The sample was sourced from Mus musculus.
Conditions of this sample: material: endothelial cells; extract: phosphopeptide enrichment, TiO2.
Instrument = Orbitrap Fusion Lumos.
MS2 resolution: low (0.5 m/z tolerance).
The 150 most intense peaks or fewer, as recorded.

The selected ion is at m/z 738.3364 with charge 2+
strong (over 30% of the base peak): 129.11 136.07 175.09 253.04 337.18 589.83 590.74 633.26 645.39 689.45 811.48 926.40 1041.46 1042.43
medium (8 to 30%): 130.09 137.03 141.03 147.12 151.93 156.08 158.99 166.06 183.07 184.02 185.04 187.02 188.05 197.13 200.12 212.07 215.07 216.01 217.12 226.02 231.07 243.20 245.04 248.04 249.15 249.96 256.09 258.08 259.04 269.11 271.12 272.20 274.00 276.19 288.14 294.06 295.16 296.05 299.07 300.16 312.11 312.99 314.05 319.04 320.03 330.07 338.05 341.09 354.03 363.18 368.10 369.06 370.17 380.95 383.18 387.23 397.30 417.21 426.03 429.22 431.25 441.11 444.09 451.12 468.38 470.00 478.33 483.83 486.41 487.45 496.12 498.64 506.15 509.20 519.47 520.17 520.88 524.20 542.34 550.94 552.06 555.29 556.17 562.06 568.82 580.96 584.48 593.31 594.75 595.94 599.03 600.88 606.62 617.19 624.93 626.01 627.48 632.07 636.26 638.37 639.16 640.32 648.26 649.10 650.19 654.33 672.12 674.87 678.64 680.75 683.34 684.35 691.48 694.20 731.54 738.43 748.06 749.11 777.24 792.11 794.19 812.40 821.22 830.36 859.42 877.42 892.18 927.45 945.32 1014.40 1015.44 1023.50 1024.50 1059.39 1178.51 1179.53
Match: AQHDDQQS(ph)VVLR
Reliability: 0.99
Elemental formula: C57H95N20O24P
Calculated monoisotopic mass: 1474.6566 Da
Species: Mus musculus
Neutral mass: 1474.658 Da
Order not fixed by the main ion series: A1-Q2, D5-S8
Labelled peaks: 175.09: y1, 183.07: b2-NH3, 200.12: b2, 288.14: y2, 319.04: b3-H2O, 337.18: b3, 387.23: y3, 486.41: y4, 555.29: y5-H3PO4, 589.83: y10-H3PO4++, 683.34: y6-H3PO4, 684.35: y6-H3PO4 isotope, 689.45: p-H3PO4++, 811.48: y7-H3PO4, 812.40: y7-H3PO4 isotope, 926.40: y8-H3PO4, 927.45: y8-H3PO4 isotope, 1024.50: y8, 1041.46: y9-H3PO4, 1042.43: y9-H3PO4 isotope, 1178.51: y10-H3PO4